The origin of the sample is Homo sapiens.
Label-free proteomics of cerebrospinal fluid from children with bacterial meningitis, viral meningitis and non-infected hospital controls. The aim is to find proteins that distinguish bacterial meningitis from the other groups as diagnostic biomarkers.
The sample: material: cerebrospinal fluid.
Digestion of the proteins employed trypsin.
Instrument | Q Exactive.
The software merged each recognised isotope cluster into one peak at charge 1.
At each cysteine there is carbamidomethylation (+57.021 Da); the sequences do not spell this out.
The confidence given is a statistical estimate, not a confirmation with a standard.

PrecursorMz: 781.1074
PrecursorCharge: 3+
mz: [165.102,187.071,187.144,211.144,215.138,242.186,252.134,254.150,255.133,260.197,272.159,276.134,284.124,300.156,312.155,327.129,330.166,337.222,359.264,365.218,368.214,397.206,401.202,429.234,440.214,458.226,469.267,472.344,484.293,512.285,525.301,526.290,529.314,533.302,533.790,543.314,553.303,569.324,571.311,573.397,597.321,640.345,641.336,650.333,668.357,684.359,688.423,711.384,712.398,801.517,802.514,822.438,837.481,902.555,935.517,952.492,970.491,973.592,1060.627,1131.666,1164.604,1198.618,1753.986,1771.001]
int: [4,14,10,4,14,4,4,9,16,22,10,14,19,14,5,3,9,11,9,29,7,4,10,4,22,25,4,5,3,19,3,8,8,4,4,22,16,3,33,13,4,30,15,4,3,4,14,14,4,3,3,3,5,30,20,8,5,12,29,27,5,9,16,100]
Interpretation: N[Deamidated]ALTGLPPGLFQASATLDTLVLK
Confidence: confident, 98%
PTMs: deamidation on N1; Formula: C107H177N25O33; Mass error: +2.7 ppm; Explained intensity: 77%; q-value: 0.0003; Protein match: Leucine-rich alpha-2-glycoprotein (LRG1, P02750); Residues: 126-148; Organism: Homo sapiens; Neutral mass: 2340.300 Da; Residues whose order the peaks leave open: N1-A2, P8-G9, F11-Q12, L22-K23
Peak identities:
| m/z | ion |
|---|---|
| 260.20 | y2 +LK |
| 359.26 | y3 +V |
| 472.34 | y4 +L |
| 573.40 | y5 +T |
| 688.42 | y6 +D |
| 801.52 | y7 +L |
| 902.56 | y8 +T |
| 973.59 | y9 +A |
| 1060.63 | y10 +S |
| 1131.67 | y11 +A |
| 837.48 | y16²⁺ |
| 1771.00 | y17 +P |
| 187.07 | b2 +N[Deamidated]A |
| 300.16 | b3 +L |
| 401.20 | b4 +T |
| 458.23 | b5 +G |
| 571.31 | b6 +L |
| 668.36 | b7 +P |
| 822.44 | b9 +PG |
| 935.52 | b10 +L |
| 242.19 | y2-H2O |
| 1753.99 | y17-NH3 |
| 440.21 | b5-H2O |
| 553.30 | b6-H2O |
| 272.16 | a3 |
| 543.31 | a6 |
| 187.14 | LT-CO internal |
| 211.14 | LP internal |
| 215.14 | LT internal |
| 252.13 | PPG internal |
| 276.13 | FQ internal |
| 312.16 | TLD-H2O internal |
| 330.17 | TLD internal |
| 365.22 | GLPP internal |
| 429.23 | DTLV internal |
| 512.29 | PPGLF internal |
| 640.35 | PPGLFQ internal |